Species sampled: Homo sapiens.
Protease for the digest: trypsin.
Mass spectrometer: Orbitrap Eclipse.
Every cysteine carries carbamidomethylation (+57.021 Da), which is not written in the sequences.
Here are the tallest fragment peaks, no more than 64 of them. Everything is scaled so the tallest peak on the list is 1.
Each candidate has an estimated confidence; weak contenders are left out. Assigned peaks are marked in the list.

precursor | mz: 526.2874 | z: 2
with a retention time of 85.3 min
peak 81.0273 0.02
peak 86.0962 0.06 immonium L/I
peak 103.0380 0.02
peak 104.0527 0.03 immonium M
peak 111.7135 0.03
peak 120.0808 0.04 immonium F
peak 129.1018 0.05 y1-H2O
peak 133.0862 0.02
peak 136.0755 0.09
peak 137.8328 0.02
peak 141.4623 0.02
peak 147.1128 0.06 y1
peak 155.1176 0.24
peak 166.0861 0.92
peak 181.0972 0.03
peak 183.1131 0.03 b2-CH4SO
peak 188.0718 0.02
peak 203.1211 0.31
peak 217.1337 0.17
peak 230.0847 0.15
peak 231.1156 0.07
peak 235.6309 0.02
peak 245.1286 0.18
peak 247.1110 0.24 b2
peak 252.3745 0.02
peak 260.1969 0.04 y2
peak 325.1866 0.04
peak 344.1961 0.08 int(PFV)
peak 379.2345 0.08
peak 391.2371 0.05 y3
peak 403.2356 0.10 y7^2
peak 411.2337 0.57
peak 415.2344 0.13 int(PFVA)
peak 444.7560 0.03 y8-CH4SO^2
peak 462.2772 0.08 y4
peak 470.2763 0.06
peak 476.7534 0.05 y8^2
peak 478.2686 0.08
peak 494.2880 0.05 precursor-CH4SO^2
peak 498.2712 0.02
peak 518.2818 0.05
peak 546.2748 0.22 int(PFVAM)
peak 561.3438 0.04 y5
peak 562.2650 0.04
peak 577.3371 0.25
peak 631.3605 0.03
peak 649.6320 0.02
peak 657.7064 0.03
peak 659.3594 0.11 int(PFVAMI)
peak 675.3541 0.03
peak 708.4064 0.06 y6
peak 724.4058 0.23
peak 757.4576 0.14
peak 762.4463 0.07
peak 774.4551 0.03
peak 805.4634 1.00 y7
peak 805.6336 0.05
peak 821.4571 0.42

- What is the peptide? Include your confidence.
  VM[+15.9949]PFVAMIK
Match confidence: 0.90
Lower-ranked matches: VMPFVAM[+15.9949]IK (confidence 0.10)
Positional isomers that this scan does not fully resolve.

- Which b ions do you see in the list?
  b2.

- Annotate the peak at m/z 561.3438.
  The peak at m/z 561.3438 is the ion y5, which here means the last 5 residues (VAMIK), charge 1+.